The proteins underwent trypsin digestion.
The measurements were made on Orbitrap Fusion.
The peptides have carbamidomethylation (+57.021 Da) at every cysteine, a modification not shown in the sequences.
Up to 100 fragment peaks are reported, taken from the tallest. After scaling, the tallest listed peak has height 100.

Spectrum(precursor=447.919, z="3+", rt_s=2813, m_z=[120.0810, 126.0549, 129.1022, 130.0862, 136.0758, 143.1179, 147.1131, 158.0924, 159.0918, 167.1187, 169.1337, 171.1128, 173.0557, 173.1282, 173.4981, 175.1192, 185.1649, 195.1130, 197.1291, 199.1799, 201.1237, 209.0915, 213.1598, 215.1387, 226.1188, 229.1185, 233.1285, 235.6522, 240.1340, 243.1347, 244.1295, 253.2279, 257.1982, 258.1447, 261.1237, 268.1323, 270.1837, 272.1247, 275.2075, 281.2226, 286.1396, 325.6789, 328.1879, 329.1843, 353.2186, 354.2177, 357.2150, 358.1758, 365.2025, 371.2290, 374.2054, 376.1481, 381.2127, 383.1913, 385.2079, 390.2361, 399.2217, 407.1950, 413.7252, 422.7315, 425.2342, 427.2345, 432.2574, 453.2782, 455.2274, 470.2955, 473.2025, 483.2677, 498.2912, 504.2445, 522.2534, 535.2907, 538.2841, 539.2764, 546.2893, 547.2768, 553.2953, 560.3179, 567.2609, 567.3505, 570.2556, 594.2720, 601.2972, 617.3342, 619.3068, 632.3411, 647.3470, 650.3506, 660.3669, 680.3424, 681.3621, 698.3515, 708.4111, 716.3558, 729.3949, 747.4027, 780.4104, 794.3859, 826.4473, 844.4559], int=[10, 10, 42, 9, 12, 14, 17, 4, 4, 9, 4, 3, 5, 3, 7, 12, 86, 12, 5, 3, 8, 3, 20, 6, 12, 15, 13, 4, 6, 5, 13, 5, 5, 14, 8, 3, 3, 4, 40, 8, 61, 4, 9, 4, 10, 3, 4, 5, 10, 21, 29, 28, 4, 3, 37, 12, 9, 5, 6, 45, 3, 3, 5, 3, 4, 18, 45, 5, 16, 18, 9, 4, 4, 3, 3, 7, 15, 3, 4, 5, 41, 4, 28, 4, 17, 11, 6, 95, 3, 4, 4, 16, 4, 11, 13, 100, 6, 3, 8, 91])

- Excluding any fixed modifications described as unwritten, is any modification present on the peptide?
  No modification to report.

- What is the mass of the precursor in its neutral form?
  That works out to 1340.735 Da: (m/z − 1.00728) × 3.

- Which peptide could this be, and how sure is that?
  VLDGIPPPYDKK, 99%

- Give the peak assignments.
  747.4027 is y(6) | 650.3506 is y(5) | 844.4559 is y(7) | 185.1649 is a(2) | 286.1396 is int LDG | 422.7315 is y(7)^2+ | 473.2025 is int PPYD | 129.1022 is y(1)-18 | 570.2556 is int PPPYD | 275.2075 is y(2) | 385.2079 is b(4) | 374.2054 is y(6)^2+ | 601.2972 is int PPYDK | 376.1481 is int PYD | 213.1598 is b(2) | 470.2955 is a(5) | 504.2445 is int PYDK | 147.1131 is y(1) | 498.2912 is b(5) | 698.3515 is int PPPYDK | 229.1185 is int LD | 553.2953 is y(4) | 143.1179 is int GI-28 | 729.3949 is y(6)-18 | 244.1295 is int DK | 233.1285 is int PY-28 | 195.1130 is int PP | 136.0758 is imm(Y) | 390.2361 is y(3) | 632.3411 is y(5)-18 | 365.2025 is y(6)-18^2+ | 399.2217 is int LDGI | 130.0862 is y(1)-17 | 167.1187 is int PP-28 | 328.1879 is b(3) | 826.4473 is y(7)-18 | 261.1237 is int PY | 201.1237 is int LD-28 | 413.7252 is y(7)-18^2+ | 407.1950 is int YDK | 257.1982 is y(2)-18 | 173.0557 is int DG | 358.1758 is int PPY | 455.2274 is int PPPY | 325.6789 is y(5)^2+ | 535.2907 is y(4)-18 | 357.2150 is a(4) | 383.1913 is int DGIP | 171.1128 is int GI

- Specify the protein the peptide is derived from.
  Large ribosomal subunit protein uL13 (Rpl13a, P19253), residues 104 to 115 (other genes whose proteins hold it: 1).